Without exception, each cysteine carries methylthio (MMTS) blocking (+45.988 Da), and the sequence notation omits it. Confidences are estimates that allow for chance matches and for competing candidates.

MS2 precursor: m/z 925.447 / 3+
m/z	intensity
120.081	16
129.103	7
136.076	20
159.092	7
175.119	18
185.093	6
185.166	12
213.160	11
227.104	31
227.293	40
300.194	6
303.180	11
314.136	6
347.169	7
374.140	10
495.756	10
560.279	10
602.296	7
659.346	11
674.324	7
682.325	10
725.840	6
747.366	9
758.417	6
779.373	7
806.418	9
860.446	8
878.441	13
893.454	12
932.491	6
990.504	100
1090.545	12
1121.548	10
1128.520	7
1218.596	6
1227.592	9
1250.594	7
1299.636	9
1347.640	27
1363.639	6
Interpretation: ESTDLSHSTGLVSELQTEISELDQR
Assignment confidence: 90%
Modified residues: none
Chemical formula: C114H188N32O48
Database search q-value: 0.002
Measured neutral mass: 2773.319 Da
Residues the ladder does not order: E1-L11, S13-L15, T17-E18, S20-D23
Labelled peaks: 175.119 is y1, 303.180 is y2, 747.366 is y6, 860.446 is y7, 1090.545 is y9, 1128.520 is b11, 1218.596 is y10, 1227.592 is b12

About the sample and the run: The sample was sourced from Arabidopsis thaliana. Sample details: strain: Col-0; material: seedlings, 7-day-old; extract: streptavidin pull-down of biotinylated proteins, on-bead trypsin digest. Proteins were subjected to digestion with trypsin. How were the spectra acquired? On Orbitrap Exploris 480, using HCD.